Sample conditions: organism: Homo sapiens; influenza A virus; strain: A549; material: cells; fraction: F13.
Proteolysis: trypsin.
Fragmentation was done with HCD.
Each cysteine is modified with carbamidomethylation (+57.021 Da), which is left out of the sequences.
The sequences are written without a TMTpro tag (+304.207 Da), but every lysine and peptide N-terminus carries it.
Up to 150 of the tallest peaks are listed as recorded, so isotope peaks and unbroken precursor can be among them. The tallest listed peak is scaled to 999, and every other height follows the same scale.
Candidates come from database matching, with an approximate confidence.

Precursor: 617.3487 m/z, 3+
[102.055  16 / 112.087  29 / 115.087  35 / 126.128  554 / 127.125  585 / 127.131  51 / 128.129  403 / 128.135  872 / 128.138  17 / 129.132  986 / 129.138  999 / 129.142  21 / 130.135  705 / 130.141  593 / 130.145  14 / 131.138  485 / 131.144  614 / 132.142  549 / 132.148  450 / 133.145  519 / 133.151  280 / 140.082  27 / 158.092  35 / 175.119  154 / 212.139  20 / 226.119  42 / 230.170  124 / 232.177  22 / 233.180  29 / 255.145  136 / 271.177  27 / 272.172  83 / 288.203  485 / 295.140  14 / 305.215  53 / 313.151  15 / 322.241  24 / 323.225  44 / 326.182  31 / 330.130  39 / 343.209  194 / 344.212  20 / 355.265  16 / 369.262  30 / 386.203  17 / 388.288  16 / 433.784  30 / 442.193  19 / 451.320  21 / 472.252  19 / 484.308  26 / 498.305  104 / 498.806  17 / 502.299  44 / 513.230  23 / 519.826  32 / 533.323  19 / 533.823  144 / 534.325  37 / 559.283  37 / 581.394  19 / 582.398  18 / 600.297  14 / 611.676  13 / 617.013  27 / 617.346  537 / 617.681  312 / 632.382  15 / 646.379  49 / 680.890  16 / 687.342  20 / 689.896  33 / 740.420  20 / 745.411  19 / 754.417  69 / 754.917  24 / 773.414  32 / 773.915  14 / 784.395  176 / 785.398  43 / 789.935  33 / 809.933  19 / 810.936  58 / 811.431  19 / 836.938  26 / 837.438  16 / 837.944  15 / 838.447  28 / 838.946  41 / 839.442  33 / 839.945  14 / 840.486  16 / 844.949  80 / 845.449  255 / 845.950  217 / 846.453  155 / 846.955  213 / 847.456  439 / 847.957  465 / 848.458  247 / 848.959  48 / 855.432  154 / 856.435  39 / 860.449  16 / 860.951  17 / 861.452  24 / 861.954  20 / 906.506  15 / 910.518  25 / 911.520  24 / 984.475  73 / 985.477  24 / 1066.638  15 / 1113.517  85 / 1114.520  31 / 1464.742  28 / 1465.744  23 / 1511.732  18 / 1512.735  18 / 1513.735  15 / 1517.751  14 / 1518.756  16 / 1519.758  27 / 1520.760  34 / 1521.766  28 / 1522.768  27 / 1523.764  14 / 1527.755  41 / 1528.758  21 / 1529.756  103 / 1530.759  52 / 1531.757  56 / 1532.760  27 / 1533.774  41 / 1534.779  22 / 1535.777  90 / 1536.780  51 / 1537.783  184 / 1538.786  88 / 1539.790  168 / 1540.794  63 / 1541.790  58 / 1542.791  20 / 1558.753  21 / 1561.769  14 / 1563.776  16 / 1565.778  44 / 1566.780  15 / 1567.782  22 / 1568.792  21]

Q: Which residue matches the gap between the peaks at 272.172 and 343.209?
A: That is a gap of 71.037, so it matches alanine (A) (residue mass 71.037).

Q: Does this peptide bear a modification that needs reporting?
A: No, there is none to report.

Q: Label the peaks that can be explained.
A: 102.055 -> imm. E | 112.087 -> imm. R-NH3 | 126.128 -> tag reporter | 127.125 -> tag reporter | 127.131 -> tag reporter | 128.129 -> tag reporter | 128.135 -> tag reporter | 128.138 -> tag reporter | 129.132 -> tag reporter | 129.138 -> tag reporter | 129.142 -> tag reporter | 130.135 -> tag reporter | 130.141 -> tag reporter | 130.145 -> tag reporter | 131.138 -> tag reporter | 131.144 -> tag reporter | 132.142 -> tag reporter | 132.148 -> tag reporter | 133.145 -> tag reporter | 133.151 -> tag reporter | 158.092 -> y1-NH3 | 175.119 -> y1 | 255.145 -> y2-NH3 | 272.172 -> y2 | 295.140 -> int(PQS-H2O) | 305.215 -> whole tag | 313.151 -> int(PQS) | 326.182 -> y3-NH3 | 330.130 -> int(EEA) | 343.209 -> y3 | 344.212 -> y3 13C | 369.262 -> b1 2+ | 433.784 -> b2 2+ | 442.193 -> int(PQSE) | 472.252 -> y4 | 498.305 -> b3 2+ | 498.806 -> b3 2+ 13C | 513.230 -> int(PQSEA) | 533.823 -> b4 2+ | 534.325 -> b4 2+ 13C | 559.283 -> y5 | 617.346 -> precursor 3+ | 617.681 -> precursor 3+ 13C | 646.379 -> b6 2+ | 680.890 -> b7-H2O 2+ | 687.342 -> y6 | 689.896 -> b7 2+ | 745.411 -> b8-H2O 2+ | 754.417 -> b8 2+ | 754.917 -> b8 2+ 13C | 784.395 -> y7 | 785.398 -> y7 13C | 789.935 -> b9 2+ | 855.432 -> y8 | 856.435 -> y8 13C | 984.475 -> y9 | 985.477 -> y9 13C | 1066.638 -> b4 | 1113.517 -> y10 | 1114.520 -> y10 13C

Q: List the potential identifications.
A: KEEAPQSEAPR
Confidence in the match: almost certain
Alternative assignments: none in contention

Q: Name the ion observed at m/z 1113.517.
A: m/z 1113.517 represents y10, namely the last 10 residues (EEAPQSEAPR), charge 1+.

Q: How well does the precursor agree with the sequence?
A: Referenced to the computed m/z of 617.3470, the error is +2.8 ppm.

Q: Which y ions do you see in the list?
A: y1, y2, y3, y4, y5, y6, y7, y8, y9 and y10.